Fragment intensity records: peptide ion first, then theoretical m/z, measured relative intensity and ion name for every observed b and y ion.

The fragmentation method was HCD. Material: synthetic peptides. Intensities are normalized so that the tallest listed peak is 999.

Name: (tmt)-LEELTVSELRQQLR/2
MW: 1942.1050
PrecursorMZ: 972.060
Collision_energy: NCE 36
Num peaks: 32
175.119 579 y1
288.203 50 y2
343.254 420 b1
416.262 70 y3
472.297 450 b2
544.320 200 y4
564.828 30 y9++
601.339 649 b3
671.894 250 y11++
700.421 110 y5
714.424 340 b4
736.415 310 y12++
764.433 30 b11++
800.936 30 y13++
813.505 270 y6
815.471 310 b5
828.462 120 b12++
885.004 240 b13++
914.540 260 b6
942.548 999 y7
1001.572 130 b7
1029.580 120 y8
1128.648 60 y9
1130.614 280 b8
1229.696 120 y10
1243.698 90 b9
1342.780 100 y11
1399.799 70 b10
1471.823 60 y12
1600.865 50 y13
1655.917 30 b12
1769.001 160 b13

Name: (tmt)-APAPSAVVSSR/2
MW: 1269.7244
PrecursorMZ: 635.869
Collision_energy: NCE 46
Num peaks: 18
175.119 639 y1
262.151 170 y2
301.207 999 b1
349.183 180 y3
398.260 180 b2
401.725 40 y8++
448.251 170 y4
469.297 529 b3
547.320 120 y5
618.357 160 y6
653.382 320 b5
705.389 220 y7
724.419 589 b6
802.442 440 y8
823.488 180 b7
873.479 140 y9
922.556 30 b8
970.532 669 y10

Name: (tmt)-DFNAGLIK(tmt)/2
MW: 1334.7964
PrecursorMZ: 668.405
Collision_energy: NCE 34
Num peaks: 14
345.197 729 b1
376.276 999 y1
489.360 380 y2
492.266 240 b2
602.444 110 y3
606.308 370 b3
659.465 310 y4
677.346 290 b4
730.502 240 y5
734.367 240 b5
844.545 170 y6
847.451 360 b6
960.535 240 b7
991.614 170 y7